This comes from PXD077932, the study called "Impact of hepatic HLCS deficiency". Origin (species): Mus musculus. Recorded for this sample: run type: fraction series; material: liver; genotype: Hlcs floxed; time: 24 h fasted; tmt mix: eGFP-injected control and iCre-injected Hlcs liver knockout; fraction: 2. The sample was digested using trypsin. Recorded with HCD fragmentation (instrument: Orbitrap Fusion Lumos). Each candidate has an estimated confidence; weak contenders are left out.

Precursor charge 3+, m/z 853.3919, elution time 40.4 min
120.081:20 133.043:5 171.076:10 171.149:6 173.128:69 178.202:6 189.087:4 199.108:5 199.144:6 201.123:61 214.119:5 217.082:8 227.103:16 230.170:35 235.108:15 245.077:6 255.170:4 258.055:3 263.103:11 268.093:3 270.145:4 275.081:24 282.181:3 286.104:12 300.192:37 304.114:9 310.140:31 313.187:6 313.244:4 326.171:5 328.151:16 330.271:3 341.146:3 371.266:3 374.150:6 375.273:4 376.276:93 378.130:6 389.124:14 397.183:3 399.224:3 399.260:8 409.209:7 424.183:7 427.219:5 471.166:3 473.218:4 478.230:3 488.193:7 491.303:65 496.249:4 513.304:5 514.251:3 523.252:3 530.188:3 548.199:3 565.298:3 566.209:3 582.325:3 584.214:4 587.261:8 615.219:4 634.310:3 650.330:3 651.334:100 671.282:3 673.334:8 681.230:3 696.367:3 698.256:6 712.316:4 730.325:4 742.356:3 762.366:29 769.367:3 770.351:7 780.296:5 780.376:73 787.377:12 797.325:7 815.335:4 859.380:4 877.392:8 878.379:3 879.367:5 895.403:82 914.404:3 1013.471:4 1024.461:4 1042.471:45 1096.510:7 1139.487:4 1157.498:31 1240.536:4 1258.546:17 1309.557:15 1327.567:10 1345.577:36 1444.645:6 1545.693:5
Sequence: TVVVNC[Carbamidomethyl]NPETVSTDFDEC[Carbamidomethyl]DK[TMT6plex] (0.99)
Formula: C103[13C]4H169N26[15N]O41S2
Error: +0.9 ppm
Share of listed intensity explained: 87%
Protein match: Carbamoyl-phosphate synthase [ammonia], mitochondrial (Cps1, Q8C196)
Organism: Mus musculus
Measured neutral mass: 2557.154 Da
Stretches of unproven order: T1-V2, P8-E9
Peak labels:
m/z 376.276: y1
m/z 491.303: y2
m/z 651.334: y3
m/z 326.171: y3^2+
m/z 780.376: y4
m/z 895.403: y5
m/z 1042.471: y6
m/z 1157.498: y7
m/z 1258.546: y8
m/z 1345.577: y9
m/z 1444.645: y10
m/z 1545.693: y11
m/z 201.123: b2
m/z 300.192: b3
m/z 399.260: b4
m/z 513.304: b5
m/z 673.334: b6
m/z 787.377: b7
m/z 1013.471: b9
m/z 634.310: y3-17
m/z 762.366: y4-18
m/z 877.392: y5-18
m/z 878.379: y5-17
m/z 1024.461: y6-18
m/z 1139.487: y7-18
m/z 1240.536: y8-18
m/z 1327.567: y9-18
m/z 282.181: b3-18
m/z 769.367: b7-18
m/z 770.351: b7-17
m/z 1096.510: b10-18
m/z 173.128: a2
m/z 371.266: a4
m/z 171.076: int(ST-18)
m/z 171.149: int(VV-28)
m/z 189.087: int(ST)
m/z 199.108: int(PE-28)
m/z 199.144: int(VV)
m/z 214.119: int(VN)
m/z 217.082: int(TD)
m/z 227.103: int(PE)
m/z 235.108: int(DF-28)
m/z 245.077: int(DE)
m/z 263.103: int(DF)
m/z 275.081: int(NC[Carbamidomethyl])
m/z 286.104: int(STD-18)
m/z 304.114: int(STD)
m/z 310.140: int(PET-18)
m/z 313.187: int(VVN)
m/z 328.151: int(PET)
m/z 341.146: int(NPE)
m/z 374.150: int(VNC[Carbamidomethyl])
m/z 378.130: int(DFD)
m/z 389.124: int(NC[Carbamidomethyl]N)
m/z 427.219: int(PETV)
m/z 473.218: int(VVNC[Carbamidomethyl])
m/z 488.193: int(VNC[Carbamidomethyl]N)
m/z 514.251: int(PETVS)
m/z 120.081: imm. F
m/z 133.043: imm. C(cam)
m/z 230.170: intact tag